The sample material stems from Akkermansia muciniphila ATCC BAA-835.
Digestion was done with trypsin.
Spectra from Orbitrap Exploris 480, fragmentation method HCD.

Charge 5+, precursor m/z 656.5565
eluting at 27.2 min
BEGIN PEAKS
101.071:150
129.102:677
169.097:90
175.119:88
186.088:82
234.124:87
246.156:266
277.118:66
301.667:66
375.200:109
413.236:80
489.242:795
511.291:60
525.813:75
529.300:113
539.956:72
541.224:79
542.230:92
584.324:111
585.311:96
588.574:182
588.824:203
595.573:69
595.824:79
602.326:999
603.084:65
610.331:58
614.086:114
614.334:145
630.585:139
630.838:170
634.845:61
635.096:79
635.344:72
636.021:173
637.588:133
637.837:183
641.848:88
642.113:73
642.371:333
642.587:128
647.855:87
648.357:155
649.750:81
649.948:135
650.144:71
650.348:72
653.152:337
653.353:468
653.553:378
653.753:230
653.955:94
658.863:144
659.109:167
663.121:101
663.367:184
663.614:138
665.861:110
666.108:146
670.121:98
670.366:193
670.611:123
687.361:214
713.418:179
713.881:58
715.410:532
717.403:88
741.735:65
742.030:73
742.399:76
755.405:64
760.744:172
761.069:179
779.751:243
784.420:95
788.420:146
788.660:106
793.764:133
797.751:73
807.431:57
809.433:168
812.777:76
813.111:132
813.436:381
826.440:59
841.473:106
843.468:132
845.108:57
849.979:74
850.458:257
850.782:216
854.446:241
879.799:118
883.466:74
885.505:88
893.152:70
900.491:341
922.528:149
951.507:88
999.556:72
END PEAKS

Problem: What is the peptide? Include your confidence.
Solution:
* KGELTLAQTGMKDVPREEKPAVGQLLNEAR: 0.99

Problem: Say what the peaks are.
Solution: 175.12 y1 +R | 246.16 y2 +A | 375.20 y3 +E | 489.24 y4 +N | 602.33 y5 +L | 301.67 y5++ | 715.41 y6 +L | 843.47 y7 +Q | 900.49 y8 +G | 584.32 y11++ +PAV | 636.02 y17+++ | 779.75 y21+++ | 813.44 y22+++ +T | 879.80 y24+++ +AQ | 529.30 b5 | 713.42 b7 +LA | 841.47 b8 +Q | 999.56 b10 +TG | 687.36 b13++ +MKD | 760.74 b21+++ | 793.76 b22+++ +V | 812.78 b23+++ +G | 893.15 b25+++ +QL | 826.44 y7-NH3 | 413.24 y7-H2O++ | 883.47 y8-NH3 | 169.10 b2-NH3 | 511.29 b5-H2O | 653.15 precursor-NH3^5 | 186.09 internal-GQ | 101.07 Imm-Q | 653.35 precursor-NH3^5 isotope | 653.55 precursor-NH3^5 2nd isotope | 653.75 precursor-NH3^5 3rd isotope | 813.11 b23+++ isotope

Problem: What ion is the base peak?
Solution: m/z 602.326 = y5; the last 5 residues (LNEAR), charge 1+.

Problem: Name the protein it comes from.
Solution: Phenylalanine--tRNA ligase alpha subunit (pheS, B2UP39), residues 36 to 65.

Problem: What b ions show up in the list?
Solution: b5, b7, b8, b10, b13, b21, b22, b23 and b25.